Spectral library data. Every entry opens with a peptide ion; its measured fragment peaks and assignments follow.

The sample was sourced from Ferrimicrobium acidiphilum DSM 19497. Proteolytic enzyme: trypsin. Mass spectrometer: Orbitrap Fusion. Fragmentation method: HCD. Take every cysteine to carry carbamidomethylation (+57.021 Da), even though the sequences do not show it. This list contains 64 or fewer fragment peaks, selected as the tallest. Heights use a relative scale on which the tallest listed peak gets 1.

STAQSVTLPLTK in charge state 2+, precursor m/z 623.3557
m/z 116.071, Int. 0.047;
m/z 129.102, Int. 0.021 = y1-H2O;
m/z 130.086, Int. 0.021 = y1-NH3;
m/z 143.082, Int. 0.074;
m/z 147.113, Int. 0.044 = y1;
m/z 161.092, Int. 0.131 = a2;
m/z 171.076, Int. 0.207 = b2-H2O;
m/z 173.092, Int. 0.023 = internal TA;
m/z 183.076, Int. 0.057;
m/z 189.087, Int. 0.200 = b2;
m/z 197.092, Int. 0.030;
m/z 200.103, Int. 0.171 = internal AQ;
m/z 211.144, Int. 0.028 = internal LP;
m/z 216.098, Int. 0.035 = internal QS;
m/z 228.135, Int. 0.035;
m/z 242.114, Int. 0.263 = b3-H2O;
m/z 248.161, Int. 0.118 = y2;
m/z 259.141, Int. 0.022;
m/z 260.125, Int. 0.035 = b3;
m/z 269.125, Int. 0.035 = internal AQS-H2O;
m/z 277.151, Int. 0.109;
m/z 287.136, Int. 0.042 = internal AQS;
m/z 288.156, Int. 0.026 = internal SVT;
m/z 301.151, Int. 0.039 = internal TAQ;
m/z 312.192, Int. 0.068 = internal TLP;
m/z 361.245, Int. 0.028 = y3;
m/z 368.194, Int. 0.031;
m/z 370.173, Int. 0.045 = b4-H2O;
m/z 381.177, Int. 0.025;
m/z 383.229, Int. 0.027;
m/z 388.184, Int. 0.074 = b4;
m/z 399.188, Int. 0.029;
m/z 410.205, Int. 0.035;
m/z 422.169, Int. 0.021;
m/z 439.195, Int. 0.022;
m/z 440.179, Int. 0.029;
m/z 440.287, Int. 0.052 = y4-H2O;
m/z 457.205, Int. 0.039 = b5-H2O;
m/z 458.298, Int. 0.902 = y4;
m/z 475.216, Int. 0.040 = b5;
m/z 484.793, Int. 0.163 = y9-H2O++;
m/z 511.798, Int. 0.039;
m/z 512.287, Int. 0.023;
m/z 520.312, Int. 0.028 = y10-H2O++;
m/z 520.808, Int. 0.032 = y10-NH3++;
m/z 556.276, Int. 0.028 = b6-H2O;
m/z 571.383, Int. 0.148 = y5;
m/z 605.841, Int. 0.022;
m/z 614.350, Int. 0.034 = p-H2O++;
m/z 672.430, Int. 0.557 = y6;
m/z 771.499, Int. 0.356 = y7;
m/z 828.468, Int. 0.035;
m/z 840.518, Int. 0.060 = y8-H2O;
m/z 858.531, Int. 1.000 = y8;
m/z 892.464, Int. 0.090;
m/z 946.458, Int. 0.032;
m/z 968.574, Int. 0.042 = y9-H2O;
m/z 969.563, Int. 0.171 = y9-NH3;
m/z 986.588, Int. 0.244 = y9;
m/z 1017.489, Int. 0.041;
m/z 1022.587, Int. 0.028;
m/z 1039.617, Int. 0.022 = y10-H2O;
m/z 1040.602, Int. 0.044 = y10-NH3;
m/z 1057.626, Int. 0.210 = y10
Certainty: 99%

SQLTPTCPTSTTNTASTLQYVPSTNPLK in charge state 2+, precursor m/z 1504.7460
m/z 167.247, Int. 0.037;
m/z 169.049, Int. 0.024;
m/z 173.394, Int. 0.569;
m/z 183.895, Int. 0.025;
m/z 216.097, Int. 0.045 = b2;
m/z 354.629, Int. 0.029;
m/z 357.249, Int. 0.079 = y3;
m/z 430.231, Int. 0.069 = b4;
m/z 726.018, Int. 0.032;
m/z 756.425, Int. 1.000 = y7;
m/z 761.393, Int. 0.042;
m/z 770.352, Int. 0.090 = b7-H2O;
m/z 788.366, Int. 0.114 = b7;
m/z 855.492, Int. 0.185 = y8;
m/z 1018.552, Int. 0.113 = y9;
m/z 1111.087, Int. 0.034 = y21++;
m/z 1111.569, Int. 0.048;
m/z 1146.615, Int. 0.111 = y10;
m/z 1174.536, Int. 0.038 = b11;
m/z 1191.592, Int. 0.060;
m/z 1259.691, Int. 0.107 = y11;
m/z 1276.617, Int. 0.035;
m/z 1281.117, Int. 0.047 = y24-H2O++;
m/z 1281.635, Int. 0.099 = y24-NH3++;
m/z 1290.137, Int. 0.508 = y24++;
m/z 1290.639, Int. 0.932 = y24++ isotope;
m/z 1340.665, Int. 0.137 = y25++;
m/z 1360.750, Int. 0.036 = y12;
m/z 1361.754, Int. 0.058 = y12 isotope;
m/z 1397.230, Int. 0.045 = y26++;
m/z 1397.694, Int. 0.072;
m/z 1447.775, Int. 0.130 = y13;
m/z 1487.229, Int. 0.054;
m/z 1495.795, Int. 0.040;
m/z 1496.239, Int. 0.196 = p-NH3++;
m/z 1497.207, Int. 0.048;
m/z 1518.781, Int. 0.054;
m/z 1519.840, Int. 0.043;
m/z 1619.879, Int. 0.038 = y15;
m/z 1620.871, Int. 0.052 = y15 isotope;
m/z 1684.863, Int. 0.084;
m/z 1686.890, Int. 0.043;
m/z 1733.898, Int. 0.043 = y16;
m/z 1734.856, Int. 0.047;
m/z 1823.896, Int. 0.042;
m/z 1824.830, Int. 0.064;
m/z 1834.951, Int. 0.043 = y17;
m/z 1936.989, Int. 0.041
Certainty: 99%

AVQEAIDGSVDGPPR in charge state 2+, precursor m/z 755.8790
m/z 143.118, Int. 0.110 = a2;
m/z 171.113, Int. 0.114 = b2;
m/z 172.473, Int. 0.031;
m/z 173.403, Int. 0.177;
m/z 213.439, Int. 0.031;
m/z 255.327, Int. 0.035;
m/z 258.109, Int. 0.118 = internal QE;
m/z 265.371, Int. 0.032;
m/z 299.172, Int. 0.199 = b3;
m/z 311.135, Int. 0.041 = internal QEA-H2O;
m/z 312.121, Int. 0.058;
m/z 329.146, Int. 0.182 = internal QEA;
m/z 369.225, Int. 0.084 = y3;
m/z 371.192, Int. 0.043;
m/z 425.206, Int. 0.039;
m/z 426.247, Int. 0.512 = y4;
m/z 428.217, Int. 0.195 = b4;
m/z 454.228, Int. 0.039;
m/z 471.254, Int. 0.051 = a5;
m/z 499.254, Int. 0.260 = b5;
m/z 541.272, Int. 0.093 = y5;
m/z 542.263, Int. 0.043;
m/z 581.154, Int. 0.037;
m/z 661.824, Int. 0.259 = y13-H2O++;
m/z 727.369, Int. 0.116 = b7;
m/z 754.252, Int. 0.046;
m/z 784.397, Int. 0.557 = b8;
m/z 838.367, Int. 0.047;
m/z 881.401, Int. 0.072 = y9-H2O;
m/z 899.425, Int. 1.000 = y9;
m/z 999.401, Int. 0.156;
m/z 1000.389, Int. 0.059;
m/z 1012.508, Int. 0.750 = y10;
m/z 1065.527, Int. 0.045 = y11-H2O;
m/z 1083.547, Int. 0.520 = y11;
m/z 1112.485, Int. 0.095;
m/z 1194.588, Int. 0.062 = y12-H2O;
m/z 1212.584, Int. 0.414 = y12;
m/z 1323.638, Int. 0.112 = y13-NH3;
m/z 1340.648, Int. 0.080 = y13;
m/z 1506.398, Int. 0.045
Certainty: 99%

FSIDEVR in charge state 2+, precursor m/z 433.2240
m/z 101.593, Int. 0.012;
m/z 114.231, Int. 0.016;
m/z 120.081, Int. 0.914 = immonium F;
m/z 136.076, Int. 0.079;
m/z 143.094, Int. 0.021;
m/z 159.092, Int. 0.027;
m/z 161.209, Int. 0.017;
m/z 162.091, Int. 0.090;
m/z 173.129, Int. 0.048 = internal SI-CO;
m/z 175.119, Int. 0.079 = y1;
m/z 201.123, Int. 0.027 = internal SI;
m/z 207.113, Int. 0.371 = a2;
m/z 212.779, Int. 0.021;
m/z 223.111, Int. 0.028;
m/z 235.109, Int. 0.188 = b2;
m/z 274.188, Int. 0.189 = y2;
m/z 403.232, Int. 0.197 = y3;
m/z 491.797, Int. 0.031;
m/z 497.244, Int. 0.027;
m/z 518.258, Int. 0.512 = y4;
m/z 631.342, Int. 0.755 = y5;
m/z 700.361, Int. 0.051 = y6-H2O;
m/z 718.374, Int. 1.000 = y6;
m/z 728.359, Int. 0.034;
m/z 834.639, Int. 0.026
Certainty: 99%

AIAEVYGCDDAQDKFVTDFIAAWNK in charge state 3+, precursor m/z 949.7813
m/z 157.133, Int. 0.161 = a2;
m/z 173.092, Int. 0.017 = internal AE-CO;
m/z 173.383, Int. 0.025;
m/z 185.128, Int. 0.148 = b2;
m/z 201.087, Int. 0.097 = internal AE;
m/z 256.166, Int. 0.101 = b3;
m/z 261.156, Int. 0.048 = y2;
m/z 300.155, Int. 0.095 = internal AEV;
m/z 314.171, Int. 0.020 = internal IAE;
m/z 357.213, Int. 0.038 = a4;
m/z 371.193, Int. 0.072;
m/z 385.209, Int. 0.178 = b4;
m/z 439.257, Int. 0.016;
m/z 447.235, Int. 0.064 = y3;
m/z 456.282, Int. 0.065 = a5;
m/z 463.216, Int. 0.018 = internal AEVY;
m/z 466.265, Int. 0.017 = b5-H2O;
m/z 484.278, Int. 0.089 = b5;
m/z 518.274, Int. 0.063 = y4;
m/z 534.256, Int. 0.029;
m/z 548.271, Int. 0.019;
m/z 589.310, Int. 0.100 = y5;
m/z 647.340, Int. 0.038 = b6;
m/z 702.394, Int. 0.047 = y6;
m/z 704.364, Int. 0.017 = b7;
m/z 849.461, Int. 0.050 = y7;
m/z 877.450, Int. 0.028 = y15++;
m/z 877.944, Int. 0.036 = y15++ isotope;
m/z 925.303, Int. 0.024;
m/z 934.964, Int. 0.033 = y16++;
m/z 935.464, Int. 0.050 = y16++ isotope;
m/z 964.487, Int. 0.054 = y8;
m/z 992.487, Int. 0.024;
m/z 992.979, Int. 0.043;
m/z 1053.389, Int. 0.018;
m/z 1065.535, Int. 0.147 = y9;
m/z 1072.491, Int. 0.071 = y18++;
m/z 1072.994, Int. 0.110 = y18++ isotope;
m/z 1101.003, Int. 0.441 = y19++;
m/z 1136.468, Int. 0.018;
m/z 1164.610, Int. 0.053 = y10;
m/z 1165.598, Int. 0.051;
m/z 1174.028, Int. 0.033 = y20-NH3++;
m/z 1182.535, Int. 0.545 = y20++;
m/z 1183.036, Int. 1.000 = y20++ isotope;
m/z 1200.460, Int. 0.027;
m/z 1224.054, Int. 0.021;
m/z 1232.069, Int. 0.225 = y21++;
m/z 1232.572, Int. 0.382 = y21++ isotope;
m/z 1287.582, Int. 0.024 = y22-H2O++;
m/z 1296.588, Int. 0.090 = y22++;
m/z 1297.092, Int. 0.213 = y22++ isotope;
m/z 1299.536, Int. 0.024;
m/z 1311.676, Int. 0.071 = y11;
m/z 1332.110, Int. 0.207 = y23++;
m/z 1332.611, Int. 0.467 = y23++ isotope;
m/z 1439.772, Int. 0.027 = y12;
m/z 1440.771, Int. 0.030 = y12 isotope;
m/z 1515.630, Int. 0.021;
m/z 1554.795, Int. 0.024 = y13;
m/z 1683.804, Int. 0.016;
m/z 1753.891, Int. 0.022 = y15;
m/z 1754.842, Int. 0.026;
m/z 1917.836, Int. 0.017
Certainty: 99%